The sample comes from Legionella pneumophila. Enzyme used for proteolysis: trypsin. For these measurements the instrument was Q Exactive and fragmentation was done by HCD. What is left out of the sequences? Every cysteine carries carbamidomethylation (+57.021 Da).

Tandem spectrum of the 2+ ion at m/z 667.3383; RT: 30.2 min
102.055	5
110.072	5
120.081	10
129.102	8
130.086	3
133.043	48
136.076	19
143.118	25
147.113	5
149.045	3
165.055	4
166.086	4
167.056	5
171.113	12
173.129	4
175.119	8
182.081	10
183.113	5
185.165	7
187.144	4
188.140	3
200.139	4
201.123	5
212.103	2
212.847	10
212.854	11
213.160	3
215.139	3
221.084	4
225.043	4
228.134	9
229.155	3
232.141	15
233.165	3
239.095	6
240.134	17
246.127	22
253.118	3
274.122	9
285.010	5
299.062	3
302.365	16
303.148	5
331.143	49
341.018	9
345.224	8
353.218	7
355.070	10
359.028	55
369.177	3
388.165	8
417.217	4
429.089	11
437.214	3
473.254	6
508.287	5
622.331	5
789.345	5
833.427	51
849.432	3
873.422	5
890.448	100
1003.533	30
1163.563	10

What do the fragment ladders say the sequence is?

From precursor m/z 667.3383 and charge 2+, the neutral mass comes to 1332.662 Da.

y ladder as read from the C-terminus, with water plus a proton (19.018) as the base:
y1 175.119: +156.101 = R
y2 232.141: +57.022 = G
y3 345.224: +113.083 = L/I
y4 508.287: +163.063 = Y
y5 622.331: +114.044 = N
y7 833.427: +211.096 = possibly N + P (order not shown)
y8 890.448: +57.021 = G
y9 1003.533: +113.085 = L/I
y10 1163.563: +160.030 = C(+57.02)
Difference between MH+ and the last y ion: 170.11 = possibly A + V, or G + L/I (order not shown)

The b series is read from the N-terminus and starts from a proton (1.007):
b2 171.113: +170.106 = possibly A + V, or G + L/I (order not shown)
b3 331.143: +160.030 = C(+57.02)

These singly charged ions give only part of the sequence: [170.106]CLG[211.096]NYLGR. L = Leu or Ile.

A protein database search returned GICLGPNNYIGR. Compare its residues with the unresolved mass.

170.106: GI, 170.106 by calculation
211.096: PN, 211.096 by calculation
Calculated mass 1332.661 Da; observed 1332.662 Da.

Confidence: 99%
Marked peaks:
890.448,y(8)
833.427,y(7)
331.143,b(3)
133.043,C(cam) immonium
1003.533,y(9)
143.118,a(2)
246.127,internal IC-CO
136.076,Y immonium
232.141,y(2)
171.113,b(2)
1163.563,y(10)
274.122,internal IC
175.119,y(1)
345.224,y(3)
622.331,y(5)
508.287,y(4)
303.148,a(3)
873.422,y(8)-NH3
417.217,y(7)++
437.214,y(8)-NH3++
212.103,internal PN